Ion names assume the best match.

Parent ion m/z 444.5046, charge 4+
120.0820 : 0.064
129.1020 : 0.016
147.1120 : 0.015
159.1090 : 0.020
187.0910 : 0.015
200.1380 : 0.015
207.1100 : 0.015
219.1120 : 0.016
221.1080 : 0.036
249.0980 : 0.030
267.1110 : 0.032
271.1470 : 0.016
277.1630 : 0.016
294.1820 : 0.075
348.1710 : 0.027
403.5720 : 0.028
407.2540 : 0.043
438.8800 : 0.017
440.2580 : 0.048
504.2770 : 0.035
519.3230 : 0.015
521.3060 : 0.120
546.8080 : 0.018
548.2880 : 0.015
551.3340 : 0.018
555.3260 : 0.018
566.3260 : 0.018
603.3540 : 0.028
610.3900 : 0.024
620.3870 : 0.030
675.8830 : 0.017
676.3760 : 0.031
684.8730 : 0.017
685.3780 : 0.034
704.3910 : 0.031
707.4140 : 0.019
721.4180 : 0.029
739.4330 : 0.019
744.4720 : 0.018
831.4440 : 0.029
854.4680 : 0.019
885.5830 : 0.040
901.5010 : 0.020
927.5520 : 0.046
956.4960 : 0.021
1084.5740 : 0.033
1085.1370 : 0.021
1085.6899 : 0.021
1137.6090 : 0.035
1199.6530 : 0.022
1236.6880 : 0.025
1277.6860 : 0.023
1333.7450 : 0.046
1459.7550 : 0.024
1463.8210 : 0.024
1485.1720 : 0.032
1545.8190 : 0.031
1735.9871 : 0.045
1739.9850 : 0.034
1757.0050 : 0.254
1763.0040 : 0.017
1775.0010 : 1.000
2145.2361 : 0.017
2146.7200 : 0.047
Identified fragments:
- y1, 147.1120
- y2, 294.1820
- y3, 407.2540
- y4, 521.3060
- y5, 620.3870
- y6, 707.4140
- y7, 854.4680
- b2, 267.1110
- b12++, 684.8730
- y1-H2O, 129.1020
- y2-NH3, 277.1630
- b2-H2O, 249.0980
- b3-H2O, 348.1710
- b4-H2O, 504.2770
- b5-H2O, 603.3540
- b6-H2O, 704.3910
- b10-H2O, 1137.6090
- b11-H2O, 1236.6880
- b12-H2O++, 675.8830
- b12-NH3++, 676.3760
- b13-H2O, 1463.8210
- precursor-NH3++++, 440.2580
- precursor, 1775.0010
- imm F, 120.0820
Peptide call: EHVRVTKAFSVNIFK
Match confidence: 0.99
Modifications: none; Calculated mass: 1773.9890 Da; Precursor error: +0.2 ppm; Share of listed intensity explained: 59%; Bond coverage: 8 of 14; Protein: Lysosome-associated membrane glycoprotein 1 (LAMP1, P11279); Residues: 342-356; Order not fixed by the main ion series: E1-H2, V3-A8

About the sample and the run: Taxonomy: Homo sapiens. Experimental condition: run type: fraction series; strain: IHW09093; material: HLA-homozygous B lymphoblastoid cells; medium: RPMI with 15% fetal bovine serum and sodium pyruvate; extract: HLA-DQ-bound peptides (SPVL3 antibody affinity eluate); fraction: RP-HPLC fraction 21. There was no protease digestion in this experiment. Measurements were performed with TripleTOF 5600 as the instrument.